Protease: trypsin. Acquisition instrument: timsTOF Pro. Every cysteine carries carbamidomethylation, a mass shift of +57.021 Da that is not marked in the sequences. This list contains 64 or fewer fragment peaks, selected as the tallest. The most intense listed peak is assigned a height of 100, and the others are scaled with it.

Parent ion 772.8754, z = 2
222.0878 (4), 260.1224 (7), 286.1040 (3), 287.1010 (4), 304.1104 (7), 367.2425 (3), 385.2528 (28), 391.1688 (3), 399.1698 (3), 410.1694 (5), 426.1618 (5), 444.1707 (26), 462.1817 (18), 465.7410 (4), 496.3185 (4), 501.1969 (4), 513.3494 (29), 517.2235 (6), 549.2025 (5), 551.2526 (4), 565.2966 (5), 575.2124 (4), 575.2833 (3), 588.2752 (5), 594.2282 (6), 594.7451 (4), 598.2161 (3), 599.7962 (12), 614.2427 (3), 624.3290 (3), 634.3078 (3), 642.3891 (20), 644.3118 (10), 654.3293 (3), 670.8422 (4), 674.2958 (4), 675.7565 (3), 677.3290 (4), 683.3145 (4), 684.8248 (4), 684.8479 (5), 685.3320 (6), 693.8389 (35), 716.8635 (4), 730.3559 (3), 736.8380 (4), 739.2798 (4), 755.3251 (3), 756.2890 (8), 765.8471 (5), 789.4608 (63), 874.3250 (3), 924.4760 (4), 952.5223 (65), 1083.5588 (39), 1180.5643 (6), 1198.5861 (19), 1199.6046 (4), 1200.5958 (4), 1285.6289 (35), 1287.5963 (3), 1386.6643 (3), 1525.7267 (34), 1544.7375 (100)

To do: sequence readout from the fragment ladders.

Precursor record: m/z 772.8754 | charge 2+ | neutral mass 1543.736 Da.

y series | from C-terminus | start H2O + H+ (19.018):
y(n) 385.2528: +366.2350 = unidentified residues
y(n) 513.3494: +128.0966 = K
y(n) 642.3891: +129.0397 = E
y(n) 789.4608: +147.0717 = F
y(n) 952.5223: +163.0615 = Y
y(n) 1083.5588: +131.0365 = M
y(n) 1198.5861: +115.0273 = D
y(n) 1285.6289: +87.0428 = S
y(n) 1386.6643: +101.0354 = T
Remainder from the last y ion to MH+: 158.08 = a gap that could be A + S, or G + T

b series, read from the N-terminus, beginning at a proton (1.007):
b(n) 260.1224: +259.1151 = a gap that could be C(+57.02) + V, or M + Q
b(n) 462.1817: +202.0593 = a gap that could be A + M, or D + S
b(n) 756.2890: +294.1073 = a gap that could be F + M(+15.99), or M + Y

From these steps alone: [gap 158.08]TSDMYFEK[gap 366.2350].

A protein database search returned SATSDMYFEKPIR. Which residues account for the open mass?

158.08: SA, 158.069 by calculation
366.2350: PIR, 366.238 by calculation
Peptide mass: 1543.734 Da (calculated).

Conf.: confident
Fragment assignments: 385.2528: y3+, 513.3494: y4+, 642.3891: y5+, 789.4608: y6+, 952.5223: y7+, 1083.5588: y8+, 1198.5861: y9+, 599.7962: y9++, 1285.6289: y10+, 1386.6643: y11+, 693.8389: y11++, 260.1224: b3+, 462.1817: b5+, 756.2890: b7+, 367.2425: y3-H2O+, 496.3185: y4-NH3+, 1180.5643: y9-H2O+, 634.3078: y10-H2O++, 684.8248: y11-H2O++, 685.3320: y11-NH3++, 444.1707: b5-H2O+, 575.2124: b6-H2O+, 1544.7375: prec+, 286.1040: int TSD-H2O, 304.1104: int TSD